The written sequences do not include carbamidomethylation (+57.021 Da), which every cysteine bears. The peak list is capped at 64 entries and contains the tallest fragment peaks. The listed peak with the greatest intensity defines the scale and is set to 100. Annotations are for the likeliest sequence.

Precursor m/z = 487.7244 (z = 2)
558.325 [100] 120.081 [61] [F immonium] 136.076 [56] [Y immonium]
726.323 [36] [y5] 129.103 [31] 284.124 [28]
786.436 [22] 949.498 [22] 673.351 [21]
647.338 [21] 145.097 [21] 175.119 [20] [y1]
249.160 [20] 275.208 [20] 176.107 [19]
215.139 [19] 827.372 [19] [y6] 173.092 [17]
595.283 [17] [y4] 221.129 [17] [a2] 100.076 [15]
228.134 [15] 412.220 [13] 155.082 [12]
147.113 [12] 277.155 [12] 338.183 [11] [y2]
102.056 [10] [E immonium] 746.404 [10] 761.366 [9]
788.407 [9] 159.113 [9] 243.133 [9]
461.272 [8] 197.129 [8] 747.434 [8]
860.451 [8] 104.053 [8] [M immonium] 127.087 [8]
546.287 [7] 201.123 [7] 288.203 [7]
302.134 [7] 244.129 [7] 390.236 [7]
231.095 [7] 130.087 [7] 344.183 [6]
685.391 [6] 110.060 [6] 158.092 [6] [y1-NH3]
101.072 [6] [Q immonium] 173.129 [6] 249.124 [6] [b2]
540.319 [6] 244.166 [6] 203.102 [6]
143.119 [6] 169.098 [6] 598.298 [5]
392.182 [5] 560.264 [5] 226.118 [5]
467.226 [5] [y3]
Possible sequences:
1. FTMQEYR [99%]
PTMs: none | Calculated monoisotopic mass: 973.4328 Da | Precursor error: +1.5 ppm | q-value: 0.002 | Organism: Trypanosoma brucei | Observed mass: 973.434 Da

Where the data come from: The biological source of the sample is Trypanosoma brucei. Recorded for this sample: material: cells; time: bloodstream form. Proteins were digested with trypsin. Which instrument? Q Exactive. Fragment peaks have been charge-reduced to 1+ wherever their charge could be determined.